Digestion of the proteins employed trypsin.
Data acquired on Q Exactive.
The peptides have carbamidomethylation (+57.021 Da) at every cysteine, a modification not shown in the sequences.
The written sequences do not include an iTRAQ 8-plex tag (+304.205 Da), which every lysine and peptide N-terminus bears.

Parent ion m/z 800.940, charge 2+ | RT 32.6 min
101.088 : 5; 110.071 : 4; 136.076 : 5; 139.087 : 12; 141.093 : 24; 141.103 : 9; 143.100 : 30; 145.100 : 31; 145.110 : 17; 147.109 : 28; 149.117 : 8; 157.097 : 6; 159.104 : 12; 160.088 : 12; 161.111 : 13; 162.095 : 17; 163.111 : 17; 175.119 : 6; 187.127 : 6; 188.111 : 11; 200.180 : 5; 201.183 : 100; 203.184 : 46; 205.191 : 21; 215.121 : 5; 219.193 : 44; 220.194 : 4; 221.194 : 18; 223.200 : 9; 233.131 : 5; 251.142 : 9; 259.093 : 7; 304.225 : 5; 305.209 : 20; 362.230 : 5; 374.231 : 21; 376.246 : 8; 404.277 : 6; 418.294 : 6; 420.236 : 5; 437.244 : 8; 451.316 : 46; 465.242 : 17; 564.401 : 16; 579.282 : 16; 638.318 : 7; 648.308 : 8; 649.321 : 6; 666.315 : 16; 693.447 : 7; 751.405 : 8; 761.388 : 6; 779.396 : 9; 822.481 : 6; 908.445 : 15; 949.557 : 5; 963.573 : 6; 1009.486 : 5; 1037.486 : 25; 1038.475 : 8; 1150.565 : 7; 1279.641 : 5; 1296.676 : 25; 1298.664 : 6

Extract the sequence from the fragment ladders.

Precursor neutral mass is 1599.865 Da (m/z 800.940, charge state 2+).

We read the y series from the C-terminus, starting from water plus a proton (19.018):
y1 451.316: +432.298 = K(+304.21)
y2 564.401: +113.085 = L/I
y3 693.447: +129.046 = E
y4 822.481: +129.034 = E
Last y -> MH+ (whole peptide): 778.39 = residues left unassigned

For the b series, read from the N-terminus and start from a proton (1.007):
b1 465.242: +464.235 = C(+57.02) with the terminal +304.21
b2 579.282: +114.040 = N
b3 666.315: +87.033 = S
b4 779.396: +113.081 = L/I
b5 908.445: +129.049 = E
b6 1037.486: +129.041 = E
b7 1150.565: +113.079 = L/I
From the final b ion to the full peptide (MH+, water subtracted): 432.30 = K(+304.21)

This spectrum was matched to CNSLEEIK, which has a computed mass of 1599.875 Da. The mass differences alone cannot distinguish L from I.

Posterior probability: 99%
Labelled peaks: {"y1": 451.316, "y2": 564.401, "y3": 693.447, "y4": 822.481, "b1": 465.242, "b2": 579.282, "b3": 666.315, "b4": 779.396, "b5": 908.445, "b6": 1037.486, "b7": 1150.565, "b3-H2O": 648.308, "b4-H2O": 761.388, "a1": 437.244, "a3": 638.318, "a4": 751.405, "a6": 1009.486, "cleaved tag": 305.209}